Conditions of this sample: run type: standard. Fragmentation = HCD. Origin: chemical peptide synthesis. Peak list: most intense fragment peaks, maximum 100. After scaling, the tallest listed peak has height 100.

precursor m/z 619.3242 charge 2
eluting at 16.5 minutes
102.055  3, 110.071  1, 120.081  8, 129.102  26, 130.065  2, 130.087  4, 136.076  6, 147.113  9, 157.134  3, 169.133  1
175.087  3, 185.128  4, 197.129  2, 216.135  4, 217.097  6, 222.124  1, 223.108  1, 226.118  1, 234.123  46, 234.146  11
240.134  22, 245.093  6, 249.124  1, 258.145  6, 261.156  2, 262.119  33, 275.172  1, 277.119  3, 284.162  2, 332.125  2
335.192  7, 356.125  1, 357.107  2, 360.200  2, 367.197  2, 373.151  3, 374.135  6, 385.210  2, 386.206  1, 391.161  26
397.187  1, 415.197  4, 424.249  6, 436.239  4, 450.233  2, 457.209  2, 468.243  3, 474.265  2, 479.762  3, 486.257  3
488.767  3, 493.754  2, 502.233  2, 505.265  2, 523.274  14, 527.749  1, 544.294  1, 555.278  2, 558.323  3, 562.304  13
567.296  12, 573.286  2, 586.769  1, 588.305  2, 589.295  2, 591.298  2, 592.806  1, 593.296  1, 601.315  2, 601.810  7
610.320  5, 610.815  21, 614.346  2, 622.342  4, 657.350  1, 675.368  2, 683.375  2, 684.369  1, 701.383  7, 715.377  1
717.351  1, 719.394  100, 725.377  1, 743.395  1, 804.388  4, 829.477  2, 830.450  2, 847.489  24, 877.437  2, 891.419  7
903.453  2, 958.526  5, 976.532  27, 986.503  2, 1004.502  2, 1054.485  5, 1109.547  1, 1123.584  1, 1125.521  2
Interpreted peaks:
147.113  y1 +K
234.146  y2 +S
335.192  y3 +T
436.239  y4 +T
523.274  y5 +S
622.342  y6 +V
719.394  y7 +P
360.200  y7++
847.489  y8 +K
424.249  y8++
976.532  y9 +E
488.767  y9++
1123.584  y10 +F
562.304  y10++
262.119  b2 +NF
391.161  b3 +E
715.377  b6 +KPV
903.453  b8 +ST
1004.502  b9 +T
129.102  y1-H2O
130.087  y1-NH3
216.135  y2-H2O
505.265  y5-H2O
701.383  y7-H2O
829.477  y8-H2O
830.450  y8-NH3
958.526  y9-H2O
479.762  y9-H2O++
245.093  b2-NH3
373.151  b3-H2O
374.135  b3-NH3
502.233  b4-NH3
986.503  b9-H2O
493.754  b9-H2O++
234.123  a2
610.320  p-H2O++
610.815  p-NH3++
169.133  int PV-CO
197.129  int PV
240.134  int EK-H2O
249.124  int FE-CO
258.145  int EK
277.119  int FE
284.162  int PVS
385.210  int PVST
486.257  int PVSTT
573.286  int PVSTTS
102.055  imm. E
120.081  imm. F
Proposed sequence: NFEKPVSTTSK
Est. probability: 99%
PTMs: none
Elemental formula: C54H88N14O19
Monoisotopic mass: 1236.6350 Da
Precursor error: -0.9 ppm
Precursor neutral mass: 1236.634 Da
Order not shown by the fragments: none